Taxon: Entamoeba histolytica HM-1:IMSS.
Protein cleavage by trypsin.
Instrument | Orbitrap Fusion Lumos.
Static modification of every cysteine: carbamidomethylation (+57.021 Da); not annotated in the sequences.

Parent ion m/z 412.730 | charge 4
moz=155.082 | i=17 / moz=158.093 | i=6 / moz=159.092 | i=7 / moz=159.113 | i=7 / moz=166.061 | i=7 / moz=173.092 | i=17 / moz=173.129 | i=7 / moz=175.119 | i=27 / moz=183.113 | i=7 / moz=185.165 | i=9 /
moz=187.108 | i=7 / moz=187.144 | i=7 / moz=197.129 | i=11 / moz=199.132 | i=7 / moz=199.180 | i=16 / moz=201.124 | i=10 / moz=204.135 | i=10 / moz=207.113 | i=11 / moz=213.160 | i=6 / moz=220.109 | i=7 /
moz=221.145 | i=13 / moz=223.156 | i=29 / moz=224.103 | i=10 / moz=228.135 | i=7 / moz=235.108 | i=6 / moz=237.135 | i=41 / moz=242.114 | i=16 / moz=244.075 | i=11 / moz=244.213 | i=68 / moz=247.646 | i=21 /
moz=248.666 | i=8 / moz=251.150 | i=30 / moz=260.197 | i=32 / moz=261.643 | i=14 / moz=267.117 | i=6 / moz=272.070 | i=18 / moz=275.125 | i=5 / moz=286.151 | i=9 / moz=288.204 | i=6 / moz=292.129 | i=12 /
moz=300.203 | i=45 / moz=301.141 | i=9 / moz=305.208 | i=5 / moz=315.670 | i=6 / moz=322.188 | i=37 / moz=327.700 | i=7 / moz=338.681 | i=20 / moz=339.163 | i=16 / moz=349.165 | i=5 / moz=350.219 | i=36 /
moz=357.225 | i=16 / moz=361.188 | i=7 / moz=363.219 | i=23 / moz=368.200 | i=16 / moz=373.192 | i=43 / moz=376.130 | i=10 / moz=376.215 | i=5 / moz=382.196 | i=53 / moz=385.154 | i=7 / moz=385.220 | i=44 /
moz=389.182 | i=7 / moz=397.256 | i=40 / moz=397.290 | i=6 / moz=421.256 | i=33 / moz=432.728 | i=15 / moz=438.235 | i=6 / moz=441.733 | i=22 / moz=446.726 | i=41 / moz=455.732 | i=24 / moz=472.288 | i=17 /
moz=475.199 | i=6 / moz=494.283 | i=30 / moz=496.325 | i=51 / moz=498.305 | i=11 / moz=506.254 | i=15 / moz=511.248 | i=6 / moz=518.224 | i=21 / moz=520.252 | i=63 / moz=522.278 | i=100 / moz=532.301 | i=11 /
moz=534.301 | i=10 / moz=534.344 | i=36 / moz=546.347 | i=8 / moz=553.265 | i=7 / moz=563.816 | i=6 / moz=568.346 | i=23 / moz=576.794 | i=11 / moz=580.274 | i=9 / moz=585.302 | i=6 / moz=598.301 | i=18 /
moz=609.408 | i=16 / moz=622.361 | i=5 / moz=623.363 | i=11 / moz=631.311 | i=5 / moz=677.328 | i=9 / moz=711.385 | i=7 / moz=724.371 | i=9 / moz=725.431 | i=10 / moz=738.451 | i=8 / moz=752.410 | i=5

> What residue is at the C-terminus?
K, that is, lysine.

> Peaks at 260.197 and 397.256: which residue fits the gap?
The gap amounts to 137.059; the matching residue is histidine (H) at residue mass 137.059.

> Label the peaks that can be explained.
y(2) = 260.197, y(3) = 397.256, y(3)++ = 199.132, y(4) = 496.325, y(4)++ = 248.666, y(5) = 609.408, y(5)++ = 305.208, y(6) = 738.451, y(10)++ = 563.816, y(10)+++ = 376.215, b(2) = 286.151, b(3) = 385.220, b(4) = 522.278, b(4)++ = 261.643, b(5)+++ = 207.113, b(6)++ = 338.681, b(7)++ = 382.196, b(8)++ = 455.732, b(9)++ = 520.252, b(10)++ = 576.794, b(7)-H2O++ = 373.192, b(8)-H2O++ = 446.726, b(9)-H2O++ = 511.248, a(3) = 357.225, a(4) = 494.283, int(PGS-H2O) = 224.103, int(PGS) = 242.114, int(GSF) = 292.129, int(IVH) = 350.219, int(PGSF) = 389.182, int(PGSFE) = 518.224, int(PGSFEI) = 631.311

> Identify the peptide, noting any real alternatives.
REVHPGSFEIVHIK (0.99)

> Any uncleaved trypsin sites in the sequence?
The chain stayed uncut after R1, which makes 1.

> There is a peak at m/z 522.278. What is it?
The identity of the m/z 522.278 peak is b(4): the first 4 residues (REVH), charge 1+.

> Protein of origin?
40S ribosomal protein S4, putative (EHI_003940, C4LYF4), residues 198 to 211 (other genes whose proteins hold it: 1).